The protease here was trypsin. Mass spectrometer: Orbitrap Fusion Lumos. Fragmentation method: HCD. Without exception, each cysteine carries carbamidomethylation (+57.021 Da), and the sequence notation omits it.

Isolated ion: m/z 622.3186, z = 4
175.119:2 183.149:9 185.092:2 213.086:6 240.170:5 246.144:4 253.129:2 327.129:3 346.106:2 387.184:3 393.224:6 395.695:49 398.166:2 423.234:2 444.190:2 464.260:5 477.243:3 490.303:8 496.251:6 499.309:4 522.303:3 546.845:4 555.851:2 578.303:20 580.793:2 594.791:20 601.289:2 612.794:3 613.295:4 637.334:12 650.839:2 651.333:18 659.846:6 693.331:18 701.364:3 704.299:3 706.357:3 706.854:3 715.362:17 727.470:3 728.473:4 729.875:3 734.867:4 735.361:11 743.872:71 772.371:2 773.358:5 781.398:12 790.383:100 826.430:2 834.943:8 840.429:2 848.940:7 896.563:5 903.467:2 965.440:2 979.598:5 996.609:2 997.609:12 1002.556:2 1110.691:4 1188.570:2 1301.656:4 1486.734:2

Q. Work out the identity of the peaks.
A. y(1)+ at 175.12 | int(PD-CO) at 185.09 | int(PD) at 213.09 | int(PDN) at 327.13 | y(7)-NH3++ at 387.18 | y(3)+ at 393.22 | y(7)++ at 395.70 | int(PDNA) at 398.17 | b(4)+ at 423.23 | y(4)+ at 464.26 | b(13)+++ at 477.24 | b(14)+++ at 496.25 | b(5)+ at 522.30 | y(5)+ at 578.30 | b(11)++ at 594.79 | b(6)+ at 637.33 | b(12)++ at 651.33 | y(6)+ at 693.33 | b(13)-H2O++ at 706.36 | b(13)-NH3++ at 706.85 | b(13)++ at 715.36 | b(14)-H2O++ at 734.87 | b(14)-NH3++ at 735.36 | b(14)++ at 743.87 | y(7)-H2O+ at 772.37 | y(7)-NH3+ at 773.36 | y(7)+ at 790.38 | b(16)-NH3++ at 840.43 | b(16)++ at 848.94 | y(8)+ at 903.47 | b(11)+ at 1188.57 | b(12)+ at 1301.66 | b(14)+ at 1486.73

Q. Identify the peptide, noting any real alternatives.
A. {"ALTHVDVSHNNLQGPIPDNAAFR": 0.99}

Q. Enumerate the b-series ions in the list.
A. b4, b5, b6, b11, b12, b13, b14 and b16.